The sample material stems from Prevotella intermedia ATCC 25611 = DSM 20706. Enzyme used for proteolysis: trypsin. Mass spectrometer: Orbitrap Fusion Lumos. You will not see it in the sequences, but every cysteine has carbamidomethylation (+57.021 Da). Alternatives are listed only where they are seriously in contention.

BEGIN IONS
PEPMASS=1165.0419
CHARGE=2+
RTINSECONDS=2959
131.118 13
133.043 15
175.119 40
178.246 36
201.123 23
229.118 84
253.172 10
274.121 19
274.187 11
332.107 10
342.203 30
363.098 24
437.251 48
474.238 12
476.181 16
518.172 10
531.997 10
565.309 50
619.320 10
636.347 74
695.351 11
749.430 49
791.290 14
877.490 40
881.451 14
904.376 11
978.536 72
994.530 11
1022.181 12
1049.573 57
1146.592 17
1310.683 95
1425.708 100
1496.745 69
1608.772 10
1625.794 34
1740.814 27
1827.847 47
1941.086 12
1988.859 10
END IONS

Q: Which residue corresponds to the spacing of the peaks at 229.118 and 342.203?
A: The match is leucine or isoleucine (L/I): gap 113.085, residue mass 113.084.

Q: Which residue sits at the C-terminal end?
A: Arginine (R).

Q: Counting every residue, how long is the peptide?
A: Peptide length = 20 residues.

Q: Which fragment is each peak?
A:
y1 +R	175.119
y2 +V	274.187
y3 +Y	437.251
y4 +Q	565.309
y5 +A	636.347
y6 +L	749.430
y7 +Q	877.490
y8 +T	978.536
y9 +A	1049.573
y11 +FN	1310.683
y12 +D	1425.708
y13 +A	1496.745
y14 +E	1625.794
y15 +D	1740.814
y16 +S	1827.847
b2 +VE	229.118
b3 +L	342.203
b8	904.376
y5-NH3	619.320
y10-NH3	1146.592
y14-NH3	1608.772
a2	201.123
LC internal	274.121
SDE internal	332.107
CSD internal	363.098
LCSD internal	476.181
Imm-C(cam)	133.043

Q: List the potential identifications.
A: VELCSDEADFNATQLAQYVR [99%]

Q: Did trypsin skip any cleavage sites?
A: No site was missed.

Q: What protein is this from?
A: Bacterial surface antigen (D15) domain-containing protein (CTM50_02715, A0A2D3N9E5), residues 41 to 60; number of other genes with the same peptide: 13.

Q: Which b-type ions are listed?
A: b2, b3 and b8.

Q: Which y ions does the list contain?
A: y1, y2, y3, y4, y5, y6, y7, y8, y9, y11, y12, y13, y14, y15 and y16.